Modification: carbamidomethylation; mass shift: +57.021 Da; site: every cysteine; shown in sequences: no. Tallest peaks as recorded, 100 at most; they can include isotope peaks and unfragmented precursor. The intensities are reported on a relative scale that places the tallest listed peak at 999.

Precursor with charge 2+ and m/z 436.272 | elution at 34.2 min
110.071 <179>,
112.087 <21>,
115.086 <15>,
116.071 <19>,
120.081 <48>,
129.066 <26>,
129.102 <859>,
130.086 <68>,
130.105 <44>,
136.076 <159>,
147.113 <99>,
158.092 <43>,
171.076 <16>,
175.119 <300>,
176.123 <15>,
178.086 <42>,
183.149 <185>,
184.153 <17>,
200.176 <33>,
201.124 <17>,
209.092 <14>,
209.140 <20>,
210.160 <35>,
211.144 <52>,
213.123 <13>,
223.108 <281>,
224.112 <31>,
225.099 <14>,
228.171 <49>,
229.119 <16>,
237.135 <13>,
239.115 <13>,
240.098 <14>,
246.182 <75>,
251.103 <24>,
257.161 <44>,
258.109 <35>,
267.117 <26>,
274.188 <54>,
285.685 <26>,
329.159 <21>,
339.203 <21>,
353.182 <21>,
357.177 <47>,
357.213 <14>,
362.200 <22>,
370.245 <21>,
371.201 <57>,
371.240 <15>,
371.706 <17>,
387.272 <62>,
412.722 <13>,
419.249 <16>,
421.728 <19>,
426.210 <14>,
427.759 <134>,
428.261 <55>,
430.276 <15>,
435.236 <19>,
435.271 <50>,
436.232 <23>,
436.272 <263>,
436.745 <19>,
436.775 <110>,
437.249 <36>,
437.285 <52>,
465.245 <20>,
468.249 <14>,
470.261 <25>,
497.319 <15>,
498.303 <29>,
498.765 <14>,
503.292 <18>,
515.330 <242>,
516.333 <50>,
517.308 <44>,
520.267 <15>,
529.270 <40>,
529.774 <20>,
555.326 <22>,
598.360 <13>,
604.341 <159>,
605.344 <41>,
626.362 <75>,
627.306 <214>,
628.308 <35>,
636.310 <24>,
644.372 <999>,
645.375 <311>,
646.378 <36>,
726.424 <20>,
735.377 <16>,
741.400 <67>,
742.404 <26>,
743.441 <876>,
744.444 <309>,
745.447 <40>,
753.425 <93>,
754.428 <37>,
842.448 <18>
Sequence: KVEQIVR
Chance of being right: 99%
Lower-ranked matches: -
PTMs: none
Explained intensity: 55%
Backbone bonds with an ion: 6 of 6
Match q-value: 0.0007
Order taken from the database: none
Peak labels:
y1 175.119
y2 274.188
y3 387.272
y4 515.330
y5 644.372
y6 743.441
b2 228.171
b3 357.213
b5 598.360
y1-NH3 158.092
y2-NH3 257.161
y3-NH3 370.245
y4-H2O 497.319
y4-NH3 498.303
y5-H2O 626.362
b2-H2O 210.160
b2-NH3 211.144
b3-H2O 339.203
b4-NH3 468.249
a2 200.176
parent-NH3(2+) 427.759
parent(2+) 436.272
VE-CO internal 201.124
VE internal 229.119
EQ-H2O internal 240.098
EQ internal 258.109
VEQ internal 357.177
VEQI internal 470.261
immonium R-NH3 112.087
y1 13C 176.123
parent-NH3(2+) 13C 428.261
parent(2+) 13C 436.775
y4 13C 516.333
y5 13C 645.375
y5 13C2 646.378
y6 13C 744.444
y6 13C2 745.447

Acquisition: Proteins were proteolysed with trypsin. Fragmentation was carried out by HCD, with Orbitrap Exploris 480 as the instrument.